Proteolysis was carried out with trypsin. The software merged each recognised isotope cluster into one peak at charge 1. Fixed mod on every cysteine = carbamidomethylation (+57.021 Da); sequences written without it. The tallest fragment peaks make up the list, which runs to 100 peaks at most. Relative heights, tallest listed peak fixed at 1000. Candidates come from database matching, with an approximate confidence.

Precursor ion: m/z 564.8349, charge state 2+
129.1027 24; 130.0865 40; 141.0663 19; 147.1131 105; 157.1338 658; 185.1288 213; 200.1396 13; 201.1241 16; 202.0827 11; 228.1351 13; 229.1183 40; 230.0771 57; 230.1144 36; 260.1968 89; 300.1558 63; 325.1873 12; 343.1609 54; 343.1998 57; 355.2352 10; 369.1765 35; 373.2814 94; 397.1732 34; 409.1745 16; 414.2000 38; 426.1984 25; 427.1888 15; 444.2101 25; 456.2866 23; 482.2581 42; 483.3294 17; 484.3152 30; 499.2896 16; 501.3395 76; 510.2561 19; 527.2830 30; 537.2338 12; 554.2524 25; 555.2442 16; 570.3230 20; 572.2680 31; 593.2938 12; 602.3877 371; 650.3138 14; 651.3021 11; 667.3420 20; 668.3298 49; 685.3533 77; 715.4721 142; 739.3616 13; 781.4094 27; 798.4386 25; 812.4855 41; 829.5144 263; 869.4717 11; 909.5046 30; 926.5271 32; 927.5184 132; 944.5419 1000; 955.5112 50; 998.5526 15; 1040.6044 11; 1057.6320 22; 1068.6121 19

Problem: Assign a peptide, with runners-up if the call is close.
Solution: ALDNLTQLLK (0.99)

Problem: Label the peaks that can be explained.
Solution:
147.1131: y1 +K
260.1968: y2 +L
373.2814: y3 +L
501.3395: y4 +Q
602.3877: y5 +T
715.4721: y6 +L
829.5144: y7 +N
944.5419: y8 +D
1057.6320: y9 +L
185.1288: b2 +AL
300.1558: b3 +D
414.2000: b4 +N
527.2830: b5 +L
869.4717: b8 +TQL
129.1027: y1-H2O
130.0865: y1-NH3
483.3294: y4-H2O
484.3152: y4-NH3
812.4855: y7-NH3
926.5271: y8-H2O
927.5184: y8-NH3
1040.6044: y9-NH3
397.1732: b4-NH3
510.2561: b5-NH3
739.3616: b7-NH3
157.1338: a2
499.2896: a5
200.1396: int NL-CO
201.1241: int LD-CO
202.0827: int DN-CO
228.1351: int NL
229.1183: int LD
230.0771: int DN
230.1144: int TQ
325.1873: int LTQ-H2O
343.1609: int LDN
343.1998: int LTQ
355.2352: int QLL
444.2101: int DNLT

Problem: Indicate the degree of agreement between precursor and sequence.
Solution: By calculation the m/z is 564.8348, which means an error of +0.2 ppm.

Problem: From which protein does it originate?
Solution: Dynactin subunit 1 (LOC113492373, A0A7E5VBP3, Trichoplusia ni), residues 710 to 719.

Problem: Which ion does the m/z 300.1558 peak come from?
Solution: m/z 300.1558 represents b3, namely the first 3 residues (ALD), charge 1+.

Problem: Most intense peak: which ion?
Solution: The m/z 944.5419 peak is y8, meaning the last 8 residues (DNLTQLLK), charge 1+.